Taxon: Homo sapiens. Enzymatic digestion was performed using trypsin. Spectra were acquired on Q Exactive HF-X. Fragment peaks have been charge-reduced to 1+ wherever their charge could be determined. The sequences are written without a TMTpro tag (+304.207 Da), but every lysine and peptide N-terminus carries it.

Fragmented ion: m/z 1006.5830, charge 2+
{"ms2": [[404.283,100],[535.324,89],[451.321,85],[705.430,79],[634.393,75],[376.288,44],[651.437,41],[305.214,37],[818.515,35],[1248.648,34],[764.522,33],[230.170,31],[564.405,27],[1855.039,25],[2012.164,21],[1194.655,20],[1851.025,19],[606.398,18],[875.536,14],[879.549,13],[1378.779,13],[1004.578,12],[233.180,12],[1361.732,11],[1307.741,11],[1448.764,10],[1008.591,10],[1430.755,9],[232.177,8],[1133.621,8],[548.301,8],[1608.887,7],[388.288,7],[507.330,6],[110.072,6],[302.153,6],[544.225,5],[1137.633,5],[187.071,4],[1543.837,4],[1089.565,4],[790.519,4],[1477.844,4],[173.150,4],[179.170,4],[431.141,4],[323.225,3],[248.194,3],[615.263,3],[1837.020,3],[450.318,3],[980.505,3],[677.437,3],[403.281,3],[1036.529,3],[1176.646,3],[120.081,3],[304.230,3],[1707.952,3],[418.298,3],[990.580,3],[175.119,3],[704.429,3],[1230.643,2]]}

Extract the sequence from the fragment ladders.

Neutral mass 2011.151 Da (precursor m/z 1006.5830, 2+).

Take water plus a proton (19.018) as the start and read the y series from the C-terminus:
y1 451.321: +432.303 = K(+304.21)
y2 564.405: +113.084 = L/I
y3 651.437: +87.032 = S
y4 764.522: +113.085 = L/I
y5 879.549: +115.027 = D
y6 1008.591: +129.042 = E
y7 1137.633: +129.042 = E
y8 1194.655: +57.022 = G
y9 1307.741: +113.086 = L/I
y10 1378.779: +71.038 = A
y11 1477.844: +99.065 = V
y12 1608.887: +131.043 = M
Remaining mass between the last y ion and MH+: 403.27 = V with the terminal +304.21

b series, N-terminal end first, starting from the mass of a proton (1.007):
b1 404.283: +403.276 = V with the terminal +304.21
b2 535.324: +131.041 = M
b3 634.393: +99.069 = V
b4 705.430: +71.037 = A
b5 818.515: +113.085 = L/I
b6 875.536: +57.021 = G
b7 1004.578: +129.042 = E
b8 1133.621: +129.043 = E
b9 1248.648: +115.027 = D
b10 1361.732: +113.084 = L/I
b11 1448.764: +87.032 = S
End of the b ladder to MH+ - H2O: 545.38 = a gap that could be K(+304.21) + L/I

Peptide matched to the spectrum: VMVALGEEDLSIK, computed mass 2011.152 Da. The masses do not tell L from I, so that choice is not read from the ladders.

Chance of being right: 0.99
Identified fragments: b1 (404.283), b2 (535.324), y1 (451.321), b4 (705.430), b3 (634.393), a1 (376.288), y3 (651.437), tag ion (305.214), b5 (818.515), b9 (1248.648), y4 (764.522), y2 (564.405), prec (2012.164), y8 (1194.655), a3 (606.398), b6 (875.536), y5 (879.549), y10 (1378.779), b7 (1004.578), b10 (1361.732), y9 (1307.741), b11 (1448.764), y6 (1008.591), b11-H2O (1430.755), b8 (1133.621), y12 (1608.887), a2 (507.330), internal-MVA (302.153), y7 (1137.633), internal-GE (187.071), b12-H2O (1543.837), a5 (790.519), y11 (1477.844), internal-GEED (431.141), a4 (677.437), y8-H2O (1176.646), y6-H2O (990.580), b9-H2O (1230.643)